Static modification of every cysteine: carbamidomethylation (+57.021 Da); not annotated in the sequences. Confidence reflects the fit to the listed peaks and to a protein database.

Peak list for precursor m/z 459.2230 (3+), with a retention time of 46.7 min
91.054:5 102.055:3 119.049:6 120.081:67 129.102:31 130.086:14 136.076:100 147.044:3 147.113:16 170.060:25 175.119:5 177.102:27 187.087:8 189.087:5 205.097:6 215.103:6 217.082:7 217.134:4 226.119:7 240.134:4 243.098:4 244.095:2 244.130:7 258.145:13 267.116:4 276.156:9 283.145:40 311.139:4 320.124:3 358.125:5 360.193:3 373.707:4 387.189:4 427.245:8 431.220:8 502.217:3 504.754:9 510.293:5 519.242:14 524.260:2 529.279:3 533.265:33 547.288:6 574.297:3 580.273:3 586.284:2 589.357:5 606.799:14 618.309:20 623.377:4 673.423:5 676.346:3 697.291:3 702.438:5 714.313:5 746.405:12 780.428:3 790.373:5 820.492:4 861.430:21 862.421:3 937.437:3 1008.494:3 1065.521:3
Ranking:
  YFGFDKVNEEK - almost certain, 99%
PTMs: none; Elemental formula: C64H90N14O20; Theoretical neutral mass: 1374.6456 Da; Precursor error: +1.2 ppm; Matched intensity: 73%; Cleavages seen: 9 of 10; Source protein: Transmembrane protein (KIW84_020318, A0A9D4Y5C9); Taxon: Pisum sativum; Neutral mass: 1374.647 Da; Order not shown by the fragments: N8-E9
Labelled peaks:
m/z 147.11: y1
m/z 276.16: y2
m/z 519.24: y4
m/z 618.31: y5
m/z 746.41: y6
m/z 373.71: y6++
m/z 861.43: y7
m/z 431.22: y7++
m/z 1008.49: y8
m/z 504.75: y8++
m/z 1065.52: y9
m/z 533.27: y9++
m/z 606.80: y10++
m/z 311.14: b2
m/z 129.10: y1-H2O
m/z 130.09: y1-NH3
m/z 258.15: y2-H2O
m/z 387.19: y3-H2O
m/z 502.22: y4-NH3
m/z 524.26: y9-H2O++
m/z 283.15: a2
m/z 177.10: int(FG-CO)
m/z 205.10: int(FG)
m/z 244.10: int(NE)
m/z 244.13: int(DK)
m/z 320.12: int(GFD)
m/z 102.06: E immonium
m/z 120.08: F immonium
m/z 136.08: Y immonium

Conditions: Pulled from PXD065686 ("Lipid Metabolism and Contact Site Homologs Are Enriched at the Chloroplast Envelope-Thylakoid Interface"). This one is from Lathyrus oleraceus. The study asks how lipids move from the chloroplast envelope to the thylakoid membrane, testing for direct membrane contacts. Pea chloroplast membranes were split into inner envelope and thylakoid fractions and then separated on continuous sucrose gradients. Serial gradient fractions were profiled by proteomics to find proteins enriched in an intermediate-density membrane population. Conditions of this sample: material: chloroplast membrane fraction; extract: sucrose gradient membrane fraction, in-gel tryptic digest. The proteins had been digested by trypsin. Analysis was carried out on Orbitrap Eclipse.